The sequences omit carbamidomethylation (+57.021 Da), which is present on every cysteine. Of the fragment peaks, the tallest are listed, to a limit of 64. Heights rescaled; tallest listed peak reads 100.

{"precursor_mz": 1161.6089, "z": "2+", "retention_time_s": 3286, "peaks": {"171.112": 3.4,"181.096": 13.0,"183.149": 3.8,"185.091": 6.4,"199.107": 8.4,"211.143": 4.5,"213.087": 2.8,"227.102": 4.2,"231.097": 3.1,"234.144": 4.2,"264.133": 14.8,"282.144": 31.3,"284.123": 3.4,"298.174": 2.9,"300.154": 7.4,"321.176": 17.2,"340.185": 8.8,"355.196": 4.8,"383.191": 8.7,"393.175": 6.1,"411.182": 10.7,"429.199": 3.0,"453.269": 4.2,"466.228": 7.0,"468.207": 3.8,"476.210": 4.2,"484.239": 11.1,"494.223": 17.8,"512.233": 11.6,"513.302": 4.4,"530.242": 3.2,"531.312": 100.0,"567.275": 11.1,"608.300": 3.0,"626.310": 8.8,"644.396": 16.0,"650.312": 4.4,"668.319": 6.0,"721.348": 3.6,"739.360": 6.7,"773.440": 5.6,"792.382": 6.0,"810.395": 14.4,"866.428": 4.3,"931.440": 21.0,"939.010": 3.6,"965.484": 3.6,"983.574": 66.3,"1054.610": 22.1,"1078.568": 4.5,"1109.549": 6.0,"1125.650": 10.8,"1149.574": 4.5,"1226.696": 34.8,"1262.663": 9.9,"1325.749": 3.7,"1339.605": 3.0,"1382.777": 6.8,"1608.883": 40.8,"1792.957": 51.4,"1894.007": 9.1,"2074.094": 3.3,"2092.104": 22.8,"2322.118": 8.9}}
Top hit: ETPTTPSPEGVTAAPLEIPISSK [very high, 99%]
PTMs: none | Explained intensity: 79% | Backbone bonds with an ion: 15 of 22 | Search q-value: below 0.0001 | From protein: Nascent polypeptide-associated complex subunit alpha, muscle-specific form (Naca, P70670) | Stretches of unproven order: E1-T2, P3-T4, P6-S7, P8-E9, P15-L16, P19-I20, S22-K23
Matched peaks: 171.112 = int. TP-CO, 181.096 = int. TP-H2O, 183.149 = int. PL-CO, 185.091 = int. PS, 199.107 = int. TP, 211.143 = int. PL, 213.087 = b2-H2O+, 227.102 = int. PE, 231.097 = b2+, 234.144 = y2+, 264.133 = int. PSP-H2O, 282.144 = int. PSP, 284.123 = int. PEG, 298.174 = int. PIS, 300.154 = a3+, 321.176 = y3+, 340.185 = int. PLE, 383.191 = int. TPSP, 411.182 = b4-H2O+, 429.199 = b4+, 453.269 = int. PLEI, 468.207 = int. PSPEG, 484.239 = int. PTTPS, 512.233 = b5-H2O+, 513.302 = y5-H2O+, 530.242 = b5+, 531.312 = y5+, 567.275 = int. PSPEGV, 644.396 = y6+, 773.440 = y7+, 983.574 = y9+, 1054.610 = y10+, 1125.650 = y11+, 1226.696 = y12+, 1325.749 = y13+, 1382.777 = y14+, 1608.883 = y16+, 1792.957 = y18+, 1894.007 = y19+, 2074.094 = y21-H2O+, 2092.104 = y21+

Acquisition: The sample under study is from Mus musculus. Sample details: material: heart. Digestion enzyme: trypsin. Run on Q Exactive.